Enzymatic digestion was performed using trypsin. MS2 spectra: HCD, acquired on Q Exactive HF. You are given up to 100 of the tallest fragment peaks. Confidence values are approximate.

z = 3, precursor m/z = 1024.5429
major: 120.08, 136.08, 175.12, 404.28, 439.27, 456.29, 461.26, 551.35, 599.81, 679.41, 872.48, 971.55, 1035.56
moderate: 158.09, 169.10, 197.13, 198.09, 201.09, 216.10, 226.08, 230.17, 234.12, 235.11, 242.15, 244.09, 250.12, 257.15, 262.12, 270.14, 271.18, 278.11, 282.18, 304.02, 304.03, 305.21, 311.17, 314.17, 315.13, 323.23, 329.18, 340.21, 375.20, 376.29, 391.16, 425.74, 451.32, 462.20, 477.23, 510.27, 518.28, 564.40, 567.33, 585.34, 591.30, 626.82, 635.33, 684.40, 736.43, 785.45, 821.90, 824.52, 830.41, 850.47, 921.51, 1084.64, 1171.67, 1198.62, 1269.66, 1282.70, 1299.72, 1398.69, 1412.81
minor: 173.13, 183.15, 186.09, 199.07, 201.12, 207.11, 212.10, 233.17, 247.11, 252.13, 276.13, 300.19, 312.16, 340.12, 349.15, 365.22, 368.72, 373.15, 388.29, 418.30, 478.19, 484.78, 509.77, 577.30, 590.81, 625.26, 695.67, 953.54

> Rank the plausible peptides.
[TMTpro]-VFQGNANYAENFIQSIVSTVEPALR [0.99]

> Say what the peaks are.
175.12	y1 +R
456.29	y4 +PAL
585.34	y5 +E
684.40	y6 +V
785.45	y7 +T
872.48	y8 +S
971.55	y9 +V
1084.64	y10 +I
1171.67	y11 +S
1299.72	y12 +Q
1412.81	y13 +I
404.28	b1 +[TMTpro]-V
551.35	b2 +F
679.41	b3 +Q
736.43	b4 +G
850.47	b5 +N
921.51	b6 +A
1035.56	b7 +N
1198.62	b8 +Y
1269.66	b9 +A
1398.69	b10 +E
158.09	y1-NH3
271.18	y2-NH3
439.27	y4-NH3
567.33	y5-H2O
953.54	y9-H2O
1282.70	y12-NH3
376.29	a1
169.10	PA internal
173.13	SI-CO internal
186.09	QG internal
198.09	QS-H2O internal
201.09	AE internal
201.12	SI internal
207.11	YA-CO internal
216.10	QS internal
226.08	EN-H2O internal
234.12	NF-CO internal
235.11	YA internal
242.15	IQ internal
244.09	EN internal
250.12	NY-CO internal
262.12	NF internal
276.13	FQ internal
278.11	NY internal
282.18	PAL internal
300.19	SIV internal
311.17	IQS-H2O internal
315.13	AEN internal
329.18	IQS internal
349.15	ANY internal
373.15	ENF-H2O internal
375.20	NFI internal
391.16	ENF internal
462.20	AENF internal
478.19	NYAE internal
120.08	immonium F
136.08	immonium Y
305.21	whole tag

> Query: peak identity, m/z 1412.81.
The peak at m/z 1412.81 is assigned to y13, which represents the last 13 residues (IQSIVSTVEPALR), charge 1+.

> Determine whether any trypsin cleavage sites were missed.
Missed sites: 0.

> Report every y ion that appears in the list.
y1, y4, y5, y6, y7, y8, y9, y10, y11, y12 and y13.

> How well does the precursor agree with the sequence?
m/z calculated: 1024.5422. Resulting error: +0.7 ppm.